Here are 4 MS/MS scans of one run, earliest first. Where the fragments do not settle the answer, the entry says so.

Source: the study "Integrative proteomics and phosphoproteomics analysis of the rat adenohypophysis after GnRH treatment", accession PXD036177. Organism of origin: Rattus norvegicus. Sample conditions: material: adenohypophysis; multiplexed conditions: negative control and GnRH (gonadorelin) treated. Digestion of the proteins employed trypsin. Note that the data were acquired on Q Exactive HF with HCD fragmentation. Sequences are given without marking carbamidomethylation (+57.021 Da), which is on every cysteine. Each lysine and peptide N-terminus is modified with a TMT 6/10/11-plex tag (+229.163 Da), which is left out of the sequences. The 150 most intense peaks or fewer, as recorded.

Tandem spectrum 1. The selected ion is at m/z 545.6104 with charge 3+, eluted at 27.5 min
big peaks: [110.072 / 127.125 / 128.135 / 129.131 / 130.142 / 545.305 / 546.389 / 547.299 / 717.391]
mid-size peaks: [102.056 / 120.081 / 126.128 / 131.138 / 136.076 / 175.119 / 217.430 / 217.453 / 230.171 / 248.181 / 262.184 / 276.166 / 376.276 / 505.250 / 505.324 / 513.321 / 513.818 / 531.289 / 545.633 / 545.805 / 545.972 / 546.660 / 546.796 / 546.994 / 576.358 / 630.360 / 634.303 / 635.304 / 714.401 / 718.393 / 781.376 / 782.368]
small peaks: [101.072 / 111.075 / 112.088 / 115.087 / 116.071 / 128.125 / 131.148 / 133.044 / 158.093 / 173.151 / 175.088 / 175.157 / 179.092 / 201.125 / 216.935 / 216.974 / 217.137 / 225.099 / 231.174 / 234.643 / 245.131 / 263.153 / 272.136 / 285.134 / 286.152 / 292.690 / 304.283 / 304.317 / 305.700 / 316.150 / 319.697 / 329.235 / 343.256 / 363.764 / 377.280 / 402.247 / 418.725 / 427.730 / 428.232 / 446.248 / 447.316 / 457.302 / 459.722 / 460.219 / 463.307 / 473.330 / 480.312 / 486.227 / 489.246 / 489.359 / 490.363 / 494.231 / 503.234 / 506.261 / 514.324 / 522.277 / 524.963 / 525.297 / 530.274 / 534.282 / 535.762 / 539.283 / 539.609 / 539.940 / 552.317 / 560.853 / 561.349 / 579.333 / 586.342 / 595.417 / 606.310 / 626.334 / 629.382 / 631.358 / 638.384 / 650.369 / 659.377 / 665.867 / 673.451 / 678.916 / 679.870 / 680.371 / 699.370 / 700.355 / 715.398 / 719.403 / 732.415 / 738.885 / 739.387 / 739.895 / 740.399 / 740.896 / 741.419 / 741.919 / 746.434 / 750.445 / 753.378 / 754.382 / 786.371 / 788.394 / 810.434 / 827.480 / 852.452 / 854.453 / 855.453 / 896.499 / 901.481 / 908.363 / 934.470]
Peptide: GW(diox)EFHSVELNR
Conf.: 85%
Other contenders: nothing close
Calculated monoisotopic mass: 1633.8052 Da | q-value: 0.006
What each peak is: immonium E 102.06, immonium H 110.07, immonium H iso1 111.08, immonium R-NH3 112.09, immonium F 120.08, tag reporter 126.13, tag reporter 127.13, tag reporter 128.13, tag reporter 128.14, tag reporter 129.13, tag reporter 130.14, tag reporter 131.14, tag reporter 131.15, y1-NH3+ 158.09, y1+ 175.12, whole tag 230.17, whole tag iso1 231.17, y2-NH3+ 272.14, int SVE 316.15, y3+ 402.25, y7-H2O++ 418.73, y7++ 427.73, y7++ iso1 428.23, b5++ 459.72, b5++ iso1 460.22, b6-H2O++ 494.23, b6++ 503.23, y4+ 531.29, precursor-H2O+++ 539.61, precursor-H2O+++ iso1 539.94, a3+ 606.31, y5+ 630.36, y5+ iso1 631.36, b3+ 634.30, b3+ iso1 635.30, y6+ 717.39, y6+ iso1 718.39, a4+ 753.38, a4+ iso1 754.38, b4+ 781.38, y7+ 854.45, y7+ iso1 855.45

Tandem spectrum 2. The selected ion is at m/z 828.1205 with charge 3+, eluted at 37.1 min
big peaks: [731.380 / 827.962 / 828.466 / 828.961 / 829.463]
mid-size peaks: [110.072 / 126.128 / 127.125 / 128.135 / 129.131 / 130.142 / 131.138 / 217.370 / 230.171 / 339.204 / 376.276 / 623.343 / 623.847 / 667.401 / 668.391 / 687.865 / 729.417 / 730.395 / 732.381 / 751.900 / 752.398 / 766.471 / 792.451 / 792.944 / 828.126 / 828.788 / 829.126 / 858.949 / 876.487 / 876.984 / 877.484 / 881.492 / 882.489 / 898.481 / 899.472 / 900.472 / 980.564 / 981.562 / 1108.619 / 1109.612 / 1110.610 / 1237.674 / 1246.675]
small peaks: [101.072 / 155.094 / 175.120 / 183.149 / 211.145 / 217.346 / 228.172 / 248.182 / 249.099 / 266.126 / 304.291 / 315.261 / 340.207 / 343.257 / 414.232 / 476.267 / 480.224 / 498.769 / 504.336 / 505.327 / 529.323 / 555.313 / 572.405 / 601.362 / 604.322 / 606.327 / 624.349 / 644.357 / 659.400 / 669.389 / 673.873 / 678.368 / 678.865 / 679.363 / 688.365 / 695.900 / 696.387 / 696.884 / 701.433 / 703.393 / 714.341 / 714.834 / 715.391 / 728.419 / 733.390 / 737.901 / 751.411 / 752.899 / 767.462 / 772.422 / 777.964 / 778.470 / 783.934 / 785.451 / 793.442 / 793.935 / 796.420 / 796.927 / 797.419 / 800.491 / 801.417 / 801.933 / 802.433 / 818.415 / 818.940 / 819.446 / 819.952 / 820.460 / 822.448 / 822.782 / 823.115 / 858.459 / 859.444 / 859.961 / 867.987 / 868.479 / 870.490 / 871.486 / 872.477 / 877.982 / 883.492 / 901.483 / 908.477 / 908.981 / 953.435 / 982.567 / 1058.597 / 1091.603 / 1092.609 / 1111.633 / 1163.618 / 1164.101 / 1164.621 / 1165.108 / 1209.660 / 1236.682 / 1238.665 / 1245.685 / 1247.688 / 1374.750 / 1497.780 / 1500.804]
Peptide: LGQ(deam)SDPAPLQHQVDVYQK
Conf.: 95%
Other contenders: nothing close
Calculated monoisotopic mass: 2481.3269 Da | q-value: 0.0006 | Protein match: Transketolase (Tkt, P50137) | Protein's organism: Rattus norvegicus
What each peak is: immonium Q 101.07, immonium H 110.07, tag reporter 126.13, tag reporter 127.13, tag reporter 128.14, tag reporter 129.13, tag reporter 130.14, tag reporter 131.14, int PL-CO 183.15, int PL 211.15, whole tag 230.17, int QH 266.13, a1+ 315.26, int PLQ 339.20, int PLQ iso1 340.21, b1+ 343.26, y1+ 376.28, int PLQH 476.27, int HQVD 480.22, y2+ 504.34, b3+ 529.32, int PLQHQ 604.32, y8++ 623.34, y8++ iso1 623.85, y8++ iso2 624.35, int PAPLQH 644.36, y3+ 667.40, y9-H2O++ 678.37, b11-H2O++ 678.87, b11-H2O++ iso1 679.36, b11++ 687.87, b11++ iso1 688.37, int PLQHQV 703.39, b5-NH3+ 714.34, b5+ 731.38, b5+ iso1 732.38, b5+ iso2 733.39, b12++ 751.90, b12++ iso1 752.40, b12++ iso2 752.90, y4+ 766.47, y11-NH3++ 783.93, y11++ 792.45, b13++ 801.42, y12-NH3++ 819.45, y12-NH3++ iso1 819.95, y12-NH3++ iso2 820.46, precursor-NH3+++ 822.45, precursor-NH3+++ iso1 822.78, precursor-NH3+++ iso2 823.12, precursor+++ 828.13, b14++ 858.95, b14++ iso1 859.44, y13-NH3++ 867.99, y13++ 876.49, y13++ iso1 876.98, y13++ iso2 877.48, y13++ iso3 877.98, y5+ 881.49, y5+ iso1 882.49, y5+ iso2 883.49, b7+ 899.47, b7+ iso1 900.47, b7+ iso2 901.48, b15++ 908.48, b15++ iso1 908.98, y6+ 980.56, y6+ iso1 981.56, y6+ iso2 982.57, b9-H2O+ 1091.60, b9-H2O+ iso1 1092.61, y7+ 1108.62, b9+ 1109.61, b9+ iso1 1110.61, b10+ 1237.67, y8+ 1245.69, b11+ 1374.75

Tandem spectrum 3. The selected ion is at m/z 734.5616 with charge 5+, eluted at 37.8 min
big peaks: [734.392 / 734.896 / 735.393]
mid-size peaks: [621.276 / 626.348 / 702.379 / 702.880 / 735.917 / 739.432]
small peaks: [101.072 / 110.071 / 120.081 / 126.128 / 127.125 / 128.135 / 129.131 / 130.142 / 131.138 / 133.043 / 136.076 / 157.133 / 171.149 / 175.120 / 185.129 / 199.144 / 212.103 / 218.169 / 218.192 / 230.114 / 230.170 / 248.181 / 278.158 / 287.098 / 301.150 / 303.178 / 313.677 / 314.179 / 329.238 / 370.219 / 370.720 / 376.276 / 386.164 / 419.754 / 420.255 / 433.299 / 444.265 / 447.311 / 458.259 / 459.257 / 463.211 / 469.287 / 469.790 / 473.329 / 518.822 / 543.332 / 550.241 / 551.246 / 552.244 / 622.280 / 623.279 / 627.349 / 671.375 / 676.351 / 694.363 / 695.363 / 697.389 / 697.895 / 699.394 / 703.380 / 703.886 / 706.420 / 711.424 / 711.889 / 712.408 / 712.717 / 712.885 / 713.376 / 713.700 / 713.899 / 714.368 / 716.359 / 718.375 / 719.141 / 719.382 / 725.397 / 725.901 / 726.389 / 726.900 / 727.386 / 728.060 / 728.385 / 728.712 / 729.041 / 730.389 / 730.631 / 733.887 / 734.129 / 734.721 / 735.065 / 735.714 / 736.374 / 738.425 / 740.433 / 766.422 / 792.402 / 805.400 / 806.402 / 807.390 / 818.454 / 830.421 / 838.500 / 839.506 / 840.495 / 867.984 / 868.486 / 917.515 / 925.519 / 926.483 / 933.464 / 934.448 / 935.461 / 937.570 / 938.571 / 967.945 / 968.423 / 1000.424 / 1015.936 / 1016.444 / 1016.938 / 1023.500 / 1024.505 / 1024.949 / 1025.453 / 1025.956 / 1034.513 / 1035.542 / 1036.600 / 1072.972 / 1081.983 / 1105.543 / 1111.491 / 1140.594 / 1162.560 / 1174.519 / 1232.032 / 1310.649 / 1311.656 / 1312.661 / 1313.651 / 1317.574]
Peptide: NNPAIVVVGNN(deam)GQINYDHQNDGATQALASCQR
Conf.: 55%
Other contenders: NNPAIVVVGNNGQINYDHQN(deam)DGATQALASCQR 15%; NNPAIVVVGN(deam)NGQINYDHQNDGATQALASCQR 10%; NNPAIVVVGNNGQINYDHQ(deam)NDGATQALASCQR 5%
The doubt is over which residue is modified.
Protein match: Protein ERGIC-53 (Lman1, Q62902) | Protein's organism: Rattus norvegicus
What each peak is, taking the likeliest candidate: immonium Q 101.07, immonium H 110.07, tag reporter 126.13, tag reporter 127.13, tag reporter 128.14, tag reporter 129.13, tag reporter 130.14, tag reporter 131.14, immonium C(cam) 133.04, immonium Y 136.08, y1+ 175.12, int GAT-H2O 212.10, int GAT 230.11, whole tag 230.17, int GNN(deam) 287.10, int ATQ 301.15, y2+ 303.18, b2+ 458.26, y3+ 463.21, y4+ 550.24, y4+ iso1 551.25, y4+ iso2 552.24, y5+ 621.28, y5+ iso1 622.28, y5+ iso2 623.28, b4+ 626.35, b4+ iso1 627.35, y6-H2O+ 716.36, b5+ 739.43, b5+ iso1 740.43, y7+ 805.40, y7+ iso1 806.40, b6+ 838.50, b6+ iso1 839.51, y8+ 933.46, b7+ 937.57, b7+ iso1 938.57, y18-H2O++ 1015.94, y18-NH3++ 1016.44, y18-NH3++ iso1 1016.94, y18++ 1024.95, y18++ iso1 1025.45, y18++ iso2 1025.96, y9+ 1034.51, y19-NH3++ 1072.97, y10+ 1105.54, y11+ 1162.56

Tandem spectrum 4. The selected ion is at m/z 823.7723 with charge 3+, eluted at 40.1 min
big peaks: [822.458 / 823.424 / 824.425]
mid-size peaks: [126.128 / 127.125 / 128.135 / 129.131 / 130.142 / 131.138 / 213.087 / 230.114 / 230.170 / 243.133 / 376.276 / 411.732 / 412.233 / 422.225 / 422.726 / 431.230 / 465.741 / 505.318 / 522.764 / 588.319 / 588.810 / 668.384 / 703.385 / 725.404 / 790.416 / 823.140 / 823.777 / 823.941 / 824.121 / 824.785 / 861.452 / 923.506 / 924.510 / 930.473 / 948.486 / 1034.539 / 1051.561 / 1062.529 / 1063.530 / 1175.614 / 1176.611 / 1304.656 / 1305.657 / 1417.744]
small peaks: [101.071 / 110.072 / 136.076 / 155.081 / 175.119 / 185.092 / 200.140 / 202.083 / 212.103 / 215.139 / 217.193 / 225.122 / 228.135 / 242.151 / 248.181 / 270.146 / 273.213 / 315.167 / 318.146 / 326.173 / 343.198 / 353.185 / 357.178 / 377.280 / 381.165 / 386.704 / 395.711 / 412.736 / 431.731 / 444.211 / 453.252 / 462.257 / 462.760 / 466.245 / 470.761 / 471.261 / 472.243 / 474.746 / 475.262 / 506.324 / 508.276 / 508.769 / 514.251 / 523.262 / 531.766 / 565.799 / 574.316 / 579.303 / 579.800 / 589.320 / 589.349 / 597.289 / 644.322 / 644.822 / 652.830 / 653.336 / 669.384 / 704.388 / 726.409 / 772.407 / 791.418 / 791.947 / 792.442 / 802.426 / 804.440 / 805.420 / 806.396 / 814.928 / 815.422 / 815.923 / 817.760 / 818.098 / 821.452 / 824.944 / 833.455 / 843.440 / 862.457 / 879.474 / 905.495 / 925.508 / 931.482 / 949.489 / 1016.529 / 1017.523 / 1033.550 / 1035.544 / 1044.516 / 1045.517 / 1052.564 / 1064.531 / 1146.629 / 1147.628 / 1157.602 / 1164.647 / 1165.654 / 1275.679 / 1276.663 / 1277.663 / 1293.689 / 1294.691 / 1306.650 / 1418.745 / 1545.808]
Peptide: ASSIDSASNIELQTPGYEK picked at isotope +1
Conf.: 99%
Other contenders: nothing close
Calculated monoisotopic mass: 2467.2848 Da | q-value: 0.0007 | Protein match: Lipopolysaccharide-responsive and beige-like anchor protein (Lrba, A0A0G2JYR4) | Protein's organism: Rattus norvegicus
What each peak is: immonium Q 101.07, tag reporter 126.13, tag reporter 127.13, tag reporter 128.14, tag reporter 129.13, tag reporter 130.14, tag reporter 131.14, immonium Y 136.08, int PG 155.08, int NI-CO 200.14, int SN 202.08, int QT-H2O 212.10, int IE-CO 215.14, int IE-H2O 225.12, int NI 228.14, int QT 230.11, whole tag 230.17, int LQ 242.15, int IE 243.13, a1+ 273.21, int SNI 315.17, int PGY 318.15, int LQT 343.20, int NIE 357.18, y1+ 376.28, y1+ iso1 377.28, y5++ 411.73, y5++ iso1 412.23, y5++ iso2 412.74, int SNIE 444.21, y6-H2O++ 453.25, y6++ 462.26, y6++ iso1 462.76, int ELQT 472.24, y2+ 505.32, y2+ iso1 506.32, y8-NH3++ 574.32, y3+ 668.38, y3+ iso1 669.38, b5+ 703.39, b5+ iso1 704.39, y4+ 725.40, y4+ iso1 726.41, b6-H2O+ 772.41, b6+ 790.42, b6+ iso1 791.42, a7+ 833.46, b7-H2O+ 843.44, b7+ 861.45, b7+ iso1 862.46, y6-H2O+ 905.50, y6+ 923.51, y6+ iso1 924.51, y6+ iso2 925.51, b8-H2O+ 930.47, b8-H2O+ iso1 931.48, b8+ 948.49, b8+ iso1 949.49, y7-H2O+ 1033.55, y7-NH3+ 1034.54, y7-NH3+ iso1 1035.54, b9-H2O+ 1044.52, b9-H2O+ iso1 1045.52, y7+ 1051.56, y7+ iso1 1052.56, b9+ 1062.53, b9+ iso1 1063.53, b9+ iso2 1064.53, y8-H2O+ 1146.63, y8-NH3+ 1147.63, y8+ 1164.65, y8+ iso1 1165.65, b10+ 1175.61, b10+ iso1 1176.61, y9-H2O+ 1275.68, y9-NH3+ 1276.66, y9-NH3+ iso1 1277.66, y9+ 1293.69, y9+ iso1 1294.69, b11+ 1304.66, b11+ iso1 1305.66, b11+ iso2 1306.65, b12+ 1417.74, b12+ iso1 1418.75, b13+ 1545.81